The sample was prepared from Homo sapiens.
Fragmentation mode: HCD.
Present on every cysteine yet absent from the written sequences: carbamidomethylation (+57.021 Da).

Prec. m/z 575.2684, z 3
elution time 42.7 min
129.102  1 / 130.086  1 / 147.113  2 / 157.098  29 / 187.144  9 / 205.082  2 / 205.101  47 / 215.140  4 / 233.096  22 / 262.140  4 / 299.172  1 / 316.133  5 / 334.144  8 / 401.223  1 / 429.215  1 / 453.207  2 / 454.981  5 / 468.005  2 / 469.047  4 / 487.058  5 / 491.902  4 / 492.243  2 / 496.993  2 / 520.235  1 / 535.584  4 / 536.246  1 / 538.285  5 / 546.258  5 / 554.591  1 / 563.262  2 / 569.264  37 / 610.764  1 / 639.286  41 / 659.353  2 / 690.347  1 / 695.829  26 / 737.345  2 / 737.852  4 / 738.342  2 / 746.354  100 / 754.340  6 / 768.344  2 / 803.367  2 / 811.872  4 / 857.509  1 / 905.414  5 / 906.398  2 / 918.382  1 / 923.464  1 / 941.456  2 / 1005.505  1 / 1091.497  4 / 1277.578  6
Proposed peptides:
  TMTIGESVHDDLYDK: 0.99
Modifications: none
Formula: C73H114N18O28S
Calculated monoisotopic mass: 1722.7771 Da
Precursor error: +3.7 ppm
Intensity explained: 81%
Stretches of unproven order: S7-V8, L12-Y13
Annotated peaks:
147.113,y1
262.140,y2
538.285,y4
768.344,y6
905.414,y7
453.207,y7(2+)
1091.497,y9
546.258,y9(2+)
610.764,y10(2+)
1277.578,y11
639.286,y11(2+)
695.829,y12(2+)
746.354,y13(2+)
811.872,y14(2+)
233.096,b2
334.144,b3
536.246,b10(2+)
129.102,y1-H2O
130.086,y1-NH3
737.345,y13-H2O(2+)
737.852,y13-NH3(2+)
803.367,y14-NH3(2+)
316.133,b3-H2O
429.215,b4-H2O
205.101,a2
569.264,prec-H2O(3+)
187.144,TI-CO internal
215.140,TI internal